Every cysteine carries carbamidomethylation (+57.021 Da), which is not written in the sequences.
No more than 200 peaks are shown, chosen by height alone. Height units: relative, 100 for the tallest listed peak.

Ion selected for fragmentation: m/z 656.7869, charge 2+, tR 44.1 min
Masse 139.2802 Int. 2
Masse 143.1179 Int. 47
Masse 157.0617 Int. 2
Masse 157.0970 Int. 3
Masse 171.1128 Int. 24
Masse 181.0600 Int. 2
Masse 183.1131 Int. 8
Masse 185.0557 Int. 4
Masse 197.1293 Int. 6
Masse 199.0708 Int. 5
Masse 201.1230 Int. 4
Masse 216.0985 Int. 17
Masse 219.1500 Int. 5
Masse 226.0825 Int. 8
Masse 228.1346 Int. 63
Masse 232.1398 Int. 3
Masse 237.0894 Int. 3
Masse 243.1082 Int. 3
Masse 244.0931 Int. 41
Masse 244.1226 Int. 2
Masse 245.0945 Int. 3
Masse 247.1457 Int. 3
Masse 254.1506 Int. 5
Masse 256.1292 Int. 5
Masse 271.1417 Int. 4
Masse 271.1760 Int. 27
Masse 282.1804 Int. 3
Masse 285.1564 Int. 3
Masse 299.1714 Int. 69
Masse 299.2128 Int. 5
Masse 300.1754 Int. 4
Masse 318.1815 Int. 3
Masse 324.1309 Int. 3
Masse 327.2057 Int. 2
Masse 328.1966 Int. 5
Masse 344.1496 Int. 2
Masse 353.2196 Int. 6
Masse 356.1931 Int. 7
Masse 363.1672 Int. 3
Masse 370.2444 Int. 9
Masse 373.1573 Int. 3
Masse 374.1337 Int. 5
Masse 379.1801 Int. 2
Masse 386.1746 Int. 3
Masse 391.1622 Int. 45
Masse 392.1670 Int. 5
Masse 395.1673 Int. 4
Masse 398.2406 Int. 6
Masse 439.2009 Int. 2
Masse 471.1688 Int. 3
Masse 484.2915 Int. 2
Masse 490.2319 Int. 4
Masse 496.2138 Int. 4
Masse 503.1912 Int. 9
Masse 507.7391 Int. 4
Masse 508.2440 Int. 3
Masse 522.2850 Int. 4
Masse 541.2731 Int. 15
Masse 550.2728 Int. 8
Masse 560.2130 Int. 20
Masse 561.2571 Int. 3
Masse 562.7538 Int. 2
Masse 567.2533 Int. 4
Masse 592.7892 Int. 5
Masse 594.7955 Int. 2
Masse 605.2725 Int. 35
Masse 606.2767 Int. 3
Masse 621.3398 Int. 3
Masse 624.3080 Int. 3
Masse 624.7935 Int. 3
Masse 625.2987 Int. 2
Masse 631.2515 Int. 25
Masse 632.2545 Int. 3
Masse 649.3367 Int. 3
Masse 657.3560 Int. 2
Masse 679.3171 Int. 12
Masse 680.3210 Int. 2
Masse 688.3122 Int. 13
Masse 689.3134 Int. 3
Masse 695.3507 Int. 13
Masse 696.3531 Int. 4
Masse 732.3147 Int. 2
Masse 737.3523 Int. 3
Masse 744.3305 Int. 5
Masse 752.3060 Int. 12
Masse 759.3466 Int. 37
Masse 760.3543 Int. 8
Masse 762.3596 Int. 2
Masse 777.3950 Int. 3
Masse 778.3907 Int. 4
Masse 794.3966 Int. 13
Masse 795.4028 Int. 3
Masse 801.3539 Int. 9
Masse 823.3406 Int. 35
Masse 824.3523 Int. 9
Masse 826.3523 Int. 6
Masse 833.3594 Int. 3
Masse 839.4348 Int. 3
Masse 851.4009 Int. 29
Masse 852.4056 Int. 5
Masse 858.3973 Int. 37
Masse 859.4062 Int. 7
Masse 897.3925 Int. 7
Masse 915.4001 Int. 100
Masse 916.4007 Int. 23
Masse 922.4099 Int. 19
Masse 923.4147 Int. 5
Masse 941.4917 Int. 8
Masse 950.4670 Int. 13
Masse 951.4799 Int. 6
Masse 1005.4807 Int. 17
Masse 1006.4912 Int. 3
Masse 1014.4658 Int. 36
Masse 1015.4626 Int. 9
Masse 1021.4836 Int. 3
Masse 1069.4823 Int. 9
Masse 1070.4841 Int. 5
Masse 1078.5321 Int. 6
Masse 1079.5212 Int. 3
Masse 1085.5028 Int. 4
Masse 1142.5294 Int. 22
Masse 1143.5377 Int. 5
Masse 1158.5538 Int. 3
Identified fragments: 216.0985 -> a2; 226.0825 -> b2-H2O; 232.1398 -> y2; 244.0931 -> b2; 245.0945 -> b2 M+1; 318.1815 -> internal-FVA; 363.1672 -> a3; 373.1573 -> b3-H2O; 374.1337 -> b3-NH3; 379.1801 -> y3; 391.1622 -> b3; 392.1670 -> b3 M+1; 490.2319 -> b4; 541.2731 -> y5-CH4SO; 561.2571 -> b5; 605.2725 -> y5; 606.2767 -> y5 M+1; 688.3122 -> y6-CH4SO; 689.3134 -> y6-CH4SO M+1; 752.3060 -> y6; 759.3466 -> y7-CH4SO; 760.3543 -> y7-CH4SO M+1; 823.3406 -> y7; 922.4099 -> y8; 923.4147 -> y8 M+1; 1005.4807 -> y9-CH4SO; 1006.4912 -> y9-CH4SO M+1; 1069.4823 -> y9; 1070.4841 -> y9 M+1
Putative peptide: NEFVAM[Oxidation]PEM[Oxidation]GR
Conf.: 0.99
Also possible: -
Mods: oxidation on M6 and oxidation on M9
Theoretical neutral mass: 1311.5588 Da
Precursor error: +0.4 ppm
Intensity explained: 29%
Bond coverage: 7 of 10
Precursor neutral mass: 1311.559 Da

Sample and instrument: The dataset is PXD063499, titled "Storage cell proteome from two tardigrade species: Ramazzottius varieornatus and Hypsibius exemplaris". Species in the dataset: Ramazzottius varieornatus and Hypsibius exemplaris. Sample details: material: storage cells; treatment: starved 48 h. Enzymatic digestion was performed using trypsin. For these measurements the instrument was Orbitrap Exploris 480 and fragmentation was done by HCD.